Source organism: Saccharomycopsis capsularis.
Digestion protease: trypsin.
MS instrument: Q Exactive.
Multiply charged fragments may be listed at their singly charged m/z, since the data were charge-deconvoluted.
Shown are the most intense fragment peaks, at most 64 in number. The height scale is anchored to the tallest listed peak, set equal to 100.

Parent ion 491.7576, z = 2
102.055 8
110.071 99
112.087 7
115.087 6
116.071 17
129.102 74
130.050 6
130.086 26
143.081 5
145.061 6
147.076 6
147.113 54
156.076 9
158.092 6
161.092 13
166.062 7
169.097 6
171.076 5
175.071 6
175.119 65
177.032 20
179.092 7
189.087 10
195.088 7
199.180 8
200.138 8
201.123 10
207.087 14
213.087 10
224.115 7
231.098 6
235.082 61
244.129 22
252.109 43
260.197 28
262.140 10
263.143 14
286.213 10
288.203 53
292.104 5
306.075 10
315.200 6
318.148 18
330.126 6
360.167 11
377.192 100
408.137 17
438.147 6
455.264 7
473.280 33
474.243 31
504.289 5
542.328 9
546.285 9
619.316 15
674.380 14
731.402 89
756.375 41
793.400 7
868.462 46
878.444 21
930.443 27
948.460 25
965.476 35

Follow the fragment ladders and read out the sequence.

With m/z 491.7576 and charge 2+, the precursor has a neutral mass of 981.501 Da.

y ions in order from the C-terminus, measured from water plus a proton (19.018):
y1 175.119: +156.101 = R
y2 288.203: +113.084 = L/I
y4 546.285: +258.082 = a mass that would fit E + E
y5 674.380: +128.095 = K
y6 731.402: +57.022 = G
y7 868.462: +137.060 = H
Gap between the last y ion and the whole peptide (MH+): 114.05 = N

From these steps alone: NHGK(258.082 Da)LR. L = Leu or Ile.

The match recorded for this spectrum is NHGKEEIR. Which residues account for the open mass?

The gap of 258.082 is EE, calculated 258.085.
Total: 981.499 Da calculated, 981.501 Da from the precursor.

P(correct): 99%
Fragment assignments: 102.055 (Imm-E), 110.071 (Imm-H), 112.087 (Imm-R-17), 158.092 (y1-17), 175.119 (y1), 224.115 (a2), 235.082 (b2-17), 252.109 (b2), 288.203 (y2), 292.104 (b3-17), 546.285 (y4), 674.380 (y5), 731.402 (y6), 868.462 (y7)